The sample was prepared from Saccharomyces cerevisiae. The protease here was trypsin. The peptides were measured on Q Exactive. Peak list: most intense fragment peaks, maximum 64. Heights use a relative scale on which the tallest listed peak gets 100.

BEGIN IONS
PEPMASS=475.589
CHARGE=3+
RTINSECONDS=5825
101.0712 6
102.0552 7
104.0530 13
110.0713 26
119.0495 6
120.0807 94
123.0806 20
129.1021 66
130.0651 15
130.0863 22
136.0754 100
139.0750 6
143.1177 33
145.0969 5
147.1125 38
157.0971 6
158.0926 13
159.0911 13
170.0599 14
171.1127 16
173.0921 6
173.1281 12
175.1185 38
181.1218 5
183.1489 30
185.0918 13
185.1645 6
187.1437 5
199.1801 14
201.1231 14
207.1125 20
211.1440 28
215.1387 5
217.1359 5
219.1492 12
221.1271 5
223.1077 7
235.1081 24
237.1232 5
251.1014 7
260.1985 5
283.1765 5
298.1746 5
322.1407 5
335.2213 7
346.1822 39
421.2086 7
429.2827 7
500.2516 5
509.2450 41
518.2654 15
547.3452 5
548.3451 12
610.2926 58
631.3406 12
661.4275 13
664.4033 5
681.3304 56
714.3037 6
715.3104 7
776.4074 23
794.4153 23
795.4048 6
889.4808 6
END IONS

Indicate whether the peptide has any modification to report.
None.

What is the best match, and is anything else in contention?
{"VAYSPIIATYGNR": 0.99}

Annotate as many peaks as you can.
immonium Y (136.08) | a(2) (143.12) | int(AT-CO) (145.10) | int(SP-CO) (157.10) | y(1)-NH3 (158.09) | b(2) (171.11) | int(AT) (173.09) | y(1) (175.12) | int(PI-CO) (183.15) | int(SP) (185.09) | int(AY-CO) (207.11) | int(PI) (211.14) | int(YS-CO) (223.11) | int(AY) (235.11) | int(YS) (251.10) | int(SPI) (298.17) | int(AYS) (322.14) | y(3) (346.18) | b(4) (421.21) | b(5)-H2O (500.25) | y(4) (509.25) | b(5) (518.27) | y(5) (610.29) | b(6) (631.34) | y(6) (681.33) | y(7)-H2O (776.41) | y(7) (794.42) | y(8)-H2O (889.48)

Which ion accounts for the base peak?
mz=136.0754; ion=immonium Y; description=the immonium ion of tyrosine

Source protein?
Signal recognition particle subunit SRP68 (SRP68, P38687), residues 2 to 14.